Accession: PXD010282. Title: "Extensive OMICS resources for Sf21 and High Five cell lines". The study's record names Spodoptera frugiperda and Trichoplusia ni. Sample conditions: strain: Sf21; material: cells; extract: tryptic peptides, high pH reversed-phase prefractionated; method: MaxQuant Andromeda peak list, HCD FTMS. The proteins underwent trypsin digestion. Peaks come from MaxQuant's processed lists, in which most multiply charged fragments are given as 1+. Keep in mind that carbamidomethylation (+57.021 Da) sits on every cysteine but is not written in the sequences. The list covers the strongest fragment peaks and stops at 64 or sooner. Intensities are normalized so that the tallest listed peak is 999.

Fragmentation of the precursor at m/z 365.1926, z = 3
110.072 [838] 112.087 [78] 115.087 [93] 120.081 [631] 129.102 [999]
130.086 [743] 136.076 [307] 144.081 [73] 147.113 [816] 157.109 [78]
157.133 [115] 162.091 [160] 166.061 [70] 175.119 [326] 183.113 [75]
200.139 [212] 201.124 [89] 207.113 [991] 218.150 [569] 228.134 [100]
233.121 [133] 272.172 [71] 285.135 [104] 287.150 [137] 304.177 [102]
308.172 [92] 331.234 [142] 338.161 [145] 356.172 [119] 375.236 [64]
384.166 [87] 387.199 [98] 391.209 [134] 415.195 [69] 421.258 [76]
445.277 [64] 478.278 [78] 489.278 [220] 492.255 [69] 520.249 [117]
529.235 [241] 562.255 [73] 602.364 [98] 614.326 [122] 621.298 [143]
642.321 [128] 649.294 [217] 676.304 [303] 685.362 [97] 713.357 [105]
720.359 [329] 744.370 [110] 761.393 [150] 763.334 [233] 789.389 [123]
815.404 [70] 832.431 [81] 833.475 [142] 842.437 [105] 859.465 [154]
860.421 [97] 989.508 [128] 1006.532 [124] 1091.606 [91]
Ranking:
1. SFREENLAK (prob. 0.99)
Modifications: none
Share of listed intensity explained: 56%
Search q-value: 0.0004
Observed mass: 1092.556 Da
Order taken from the database: none
Annotation: 112.09 imm. R-NH3, 120.08 imm. F, 129.10 y1-H2O, 130.09 y1-NH3, 147.11 y1, 200.14 y2-H2O, 201.12 y2-NH3, 207.11 a2, 218.15 y2, 228.13 NL internal, 304.18 FR internal, 331.23 y3, 391.21 b3, 415.20 REE internal, 445.28 y4, 492.26 a4, 520.25 b4, 529.24 REEN internal, 621.30 a5, 649.29 b5, 763.33 b6, 842.44 y7-NH3, 859.47 y7, 989.51 y8-NH3, 1006.53 y8